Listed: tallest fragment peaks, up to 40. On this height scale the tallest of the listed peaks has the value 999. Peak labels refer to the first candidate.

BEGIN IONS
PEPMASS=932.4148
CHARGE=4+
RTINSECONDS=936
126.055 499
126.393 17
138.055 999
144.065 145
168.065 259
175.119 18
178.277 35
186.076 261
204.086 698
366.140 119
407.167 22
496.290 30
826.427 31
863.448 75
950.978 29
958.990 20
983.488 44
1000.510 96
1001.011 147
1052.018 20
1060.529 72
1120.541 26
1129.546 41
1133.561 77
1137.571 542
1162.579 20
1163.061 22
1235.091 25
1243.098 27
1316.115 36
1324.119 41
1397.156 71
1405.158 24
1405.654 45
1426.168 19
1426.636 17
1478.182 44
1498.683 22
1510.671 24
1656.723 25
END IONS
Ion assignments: 175.12 (y1 +R) | 496.29 (b4) | 826.43 (b7 +MAQ) | 1137.57 (b10 +PVD) | 1120.54 (b10-NH3) | 138.06 (HexNAc fragment) | 144.07 (HexNAc fragment) | 168.07 (HexNAc-2H2O) | 186.08 (HexNAc-H2O) | 204.09 (HexNAc) | 366.14 (HexHexNAc) | 958.99 (Y0++) | 1060.53 (Y1++) | 1133.56 (Y1+Fuc++) | 1235.09 (Y2+Fuc++) | 1243.10 (Y3++) | 1324.12 (Y4++) | 1405.16 (Y5++) | 1405.65 (Y5++ M+1)
Rank 1: RLPEMAQPVDPAHN[+1809.6661]VSR
Estimated confidence: high
Elemental formula: C151H248N32O74S
Calculated mass: 3725.6347 Da
Precursor error: -1.2 ppm
Matched intensity: 72%
Protein's organism: Homo sapiens
Measured neutral mass: 3725.630 Da

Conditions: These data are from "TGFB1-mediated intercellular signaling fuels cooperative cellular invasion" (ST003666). Organism(s): Homo sapiens. Experimental condition: material: conditioned medium; strain: leader subpopulation. The proteins were cleaved with trypsin. Fragmentation: HCD; instrument: Thermo Orbitrap Fusion Lumos Tribrid.